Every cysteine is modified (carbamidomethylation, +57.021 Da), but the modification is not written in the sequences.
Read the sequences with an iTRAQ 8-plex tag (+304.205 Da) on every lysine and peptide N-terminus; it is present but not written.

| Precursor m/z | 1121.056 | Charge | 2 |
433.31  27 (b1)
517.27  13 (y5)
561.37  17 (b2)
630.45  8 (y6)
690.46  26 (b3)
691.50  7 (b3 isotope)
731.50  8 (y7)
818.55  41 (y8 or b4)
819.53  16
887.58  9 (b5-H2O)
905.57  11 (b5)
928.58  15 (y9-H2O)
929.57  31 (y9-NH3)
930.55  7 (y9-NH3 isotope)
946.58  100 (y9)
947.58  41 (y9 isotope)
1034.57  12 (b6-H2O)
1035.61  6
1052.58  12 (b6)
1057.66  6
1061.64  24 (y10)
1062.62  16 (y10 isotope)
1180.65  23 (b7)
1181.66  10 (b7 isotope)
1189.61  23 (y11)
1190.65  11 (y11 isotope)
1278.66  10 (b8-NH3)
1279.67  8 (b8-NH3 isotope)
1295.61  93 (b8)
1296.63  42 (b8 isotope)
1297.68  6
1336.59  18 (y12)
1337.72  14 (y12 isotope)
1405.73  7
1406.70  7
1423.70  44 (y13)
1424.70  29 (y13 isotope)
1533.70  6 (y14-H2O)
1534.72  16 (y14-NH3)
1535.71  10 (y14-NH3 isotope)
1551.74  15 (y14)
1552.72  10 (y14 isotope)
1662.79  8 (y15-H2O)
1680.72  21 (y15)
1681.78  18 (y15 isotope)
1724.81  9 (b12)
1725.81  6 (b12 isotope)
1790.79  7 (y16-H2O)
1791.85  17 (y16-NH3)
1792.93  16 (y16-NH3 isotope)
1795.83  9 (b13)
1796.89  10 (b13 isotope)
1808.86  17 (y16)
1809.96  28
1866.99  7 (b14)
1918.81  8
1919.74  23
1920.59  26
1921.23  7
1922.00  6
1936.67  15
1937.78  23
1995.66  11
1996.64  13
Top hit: QQEQSFQDQSTLAAEAR
Estimated confidence: near certain
Modified residues: only the fixed ones; Elemental formula: C86[13C]7H149N28[15N]O35; Share of listed intensity explained: 82%; From protein: tRNA-splicing endonuclease subunit Sen34 (Tsen34, A0ABK0L8H2); Order taken from the database: Q9-S10, E15-R17

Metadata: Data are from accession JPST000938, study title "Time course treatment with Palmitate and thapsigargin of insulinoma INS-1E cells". The sample under study is from Rattus rattus. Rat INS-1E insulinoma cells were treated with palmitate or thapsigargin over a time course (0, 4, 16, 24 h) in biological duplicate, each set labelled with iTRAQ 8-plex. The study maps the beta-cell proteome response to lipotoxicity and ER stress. Conditions of this sample: material: INS-1E insulinoma cells; strain: INS-1E. Digestion: trypsin. Setup: LTQ Orbitrap Velos, CID. Low-resolution MS/MS; allow 0.5 m/z on fragment masses.